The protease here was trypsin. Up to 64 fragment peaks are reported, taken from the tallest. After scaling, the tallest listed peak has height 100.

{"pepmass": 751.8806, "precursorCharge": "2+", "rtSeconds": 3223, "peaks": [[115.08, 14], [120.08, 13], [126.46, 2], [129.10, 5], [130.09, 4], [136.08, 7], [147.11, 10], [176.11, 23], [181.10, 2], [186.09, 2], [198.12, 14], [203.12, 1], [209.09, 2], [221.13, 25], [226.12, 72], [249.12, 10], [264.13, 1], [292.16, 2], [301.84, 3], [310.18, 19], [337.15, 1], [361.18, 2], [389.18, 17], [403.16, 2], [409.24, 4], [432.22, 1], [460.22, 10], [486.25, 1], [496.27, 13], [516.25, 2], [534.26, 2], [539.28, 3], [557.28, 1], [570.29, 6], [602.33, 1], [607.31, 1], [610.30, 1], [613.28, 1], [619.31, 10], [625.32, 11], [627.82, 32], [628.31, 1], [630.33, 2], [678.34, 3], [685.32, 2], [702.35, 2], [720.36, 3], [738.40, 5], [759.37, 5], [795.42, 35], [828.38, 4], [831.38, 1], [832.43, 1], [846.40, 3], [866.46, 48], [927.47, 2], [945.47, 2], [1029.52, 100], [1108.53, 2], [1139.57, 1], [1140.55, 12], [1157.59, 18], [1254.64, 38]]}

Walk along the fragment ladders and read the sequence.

The neutral mass calculated from the precursor m/z 751.8806 and charge 2+ is 1501.747 Da.

The y ions, taken from the C-terminus, build up from water plus a proton (19.018):
y1 147.11: +128.09 = K
y2 310.18: +163.07 = Y
y3 409.24: +99.06 = V
y4 496.27: +87.03 = S
y5 625.32: +129.05 = E
y6 738.40: +113.08 = L/I
y7 795.42: +57.02 = G
y8 866.46: +71.04 = A
y9 1029.52: +163.06 = Y
y10 1157.59: +128.07 = Q
y11 1254.64: +97.05 = P
Delta (MH+ - last y): 248.11 = a gap that may be F + T (this step gives no order)

Together the steps give <248.11>PQYAGLESVYK, with each open stretch written as its mass. Read L as L or I.

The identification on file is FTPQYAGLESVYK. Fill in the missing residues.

FT weighs 248.116, for the gap of 248.11.
Its calculated mass is 1501.745 Da, and the precursor gives 1501.747.

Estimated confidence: 0.99
Fragment ions:
y9 1029.52
int. PQ 226.12
y8 866.46
y11 1254.64
y7 795.42
y11^2 627.82
a2 221.13
y2 310.18
y10 1157.59
int. PQY 389.18
int. PQ-28 198.12
y4 496.27
immonium F 120.08
y10-17 1140.55
y5 625.32
b2 249.12
y11-17^2 619.31
int. PQYA 460.22
y1 147.11
immonium Y 136.08
y10-18^2 570.29
y1-18 129.10
y6 738.40
y1-17 130.09
y3 409.24
y12^2 678.34
int. PQYAGL 630.33
y2-18 292.16
y10-18 1139.57
y5-18 607.31